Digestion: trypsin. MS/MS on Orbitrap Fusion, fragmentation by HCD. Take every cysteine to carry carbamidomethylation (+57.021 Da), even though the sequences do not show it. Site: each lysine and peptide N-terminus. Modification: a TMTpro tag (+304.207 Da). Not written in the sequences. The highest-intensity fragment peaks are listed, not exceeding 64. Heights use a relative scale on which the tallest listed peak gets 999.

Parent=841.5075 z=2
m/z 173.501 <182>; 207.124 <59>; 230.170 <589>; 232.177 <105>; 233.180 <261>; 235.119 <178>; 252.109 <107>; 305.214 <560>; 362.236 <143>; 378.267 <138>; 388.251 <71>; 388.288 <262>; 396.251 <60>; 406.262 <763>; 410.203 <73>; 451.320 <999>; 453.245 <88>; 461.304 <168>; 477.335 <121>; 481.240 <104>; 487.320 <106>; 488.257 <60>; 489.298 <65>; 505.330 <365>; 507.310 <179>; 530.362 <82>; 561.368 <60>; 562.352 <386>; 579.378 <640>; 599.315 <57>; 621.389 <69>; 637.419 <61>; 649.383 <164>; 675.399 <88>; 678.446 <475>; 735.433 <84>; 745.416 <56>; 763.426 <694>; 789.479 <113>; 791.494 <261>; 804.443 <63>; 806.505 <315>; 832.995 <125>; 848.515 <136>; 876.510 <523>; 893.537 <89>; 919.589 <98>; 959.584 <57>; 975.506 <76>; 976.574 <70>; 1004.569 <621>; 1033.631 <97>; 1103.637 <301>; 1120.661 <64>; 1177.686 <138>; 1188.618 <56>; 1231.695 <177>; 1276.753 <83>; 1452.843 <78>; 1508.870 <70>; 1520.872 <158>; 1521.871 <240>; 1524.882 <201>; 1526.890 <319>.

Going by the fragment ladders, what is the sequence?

Precursor m/z = 841.5075, charge = 2+, neutral mass = 1681.000 Da.

Here is the y series, read from the C-terminus and starting from water plus a proton (19.018):
y1 451.320: +432.302 = K(+304.21)
y2 579.378: +128.058 = Q
y3 678.446: +99.068 = V
y4 806.505: +128.059 = Q
y5 919.589: +113.084 = L/I
y6 1033.631: +114.042 = N
y7 1120.661: +87.030 = S
y8 1177.686: +57.025 = G
y9 1276.753: +99.067 = V
The last y ion falls 405.25 short of MH+, which corresponds to T with the terminal +304.21

Stepping through the b ions from the N-terminus, beginning from a proton (1.007):
b1 406.262: +405.255 = T with the terminal +304.21
b2 505.330: +99.068 = V
b3 562.352: +57.022 = G
b4 649.383: +87.031 = S
b5 763.426: +114.043 = N
b6 876.510: +113.084 = L/I
b7 1004.569: +128.059 = Q
b8 1103.637: +99.068 = V
b9 1231.695: +128.058 = Q
From the last b ion up to MH+ less water: 432.30 = K(+304.21)

The spectrum is assigned to TVGSNIQVQK, calculated mass 1681.002 Da. These steps cannot tell L from I.

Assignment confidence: 99%
Marked peaks:
- 305.214: tag ion
- 378.267: a1+
- 406.262: b1+
- 451.320: y1+
- 477.335: a2+
- 487.320: b2-H2O+
- 505.330: b2+
- 561.368: y2-H2O+
- 562.352: b3+
- 579.378: y2+
- 621.389: a4+
- 649.383: b4+
- 678.446: y3+
- 735.433: a5+
- 745.416: b5-H2O+
- 763.426: b5+
- 789.479: y4-NH3+
- 806.505: y4+
- 832.995: p-NH3++
- 848.515: a6+
- 876.510: b6+
- 919.589: y5+
- 976.574: a7+
- 1004.569: b7+
- 1033.631: y6+
- 1103.637: b8+
- 1120.661: y7+
- 1177.686: y8+
- 1231.695: b9+
- 1276.753: y9+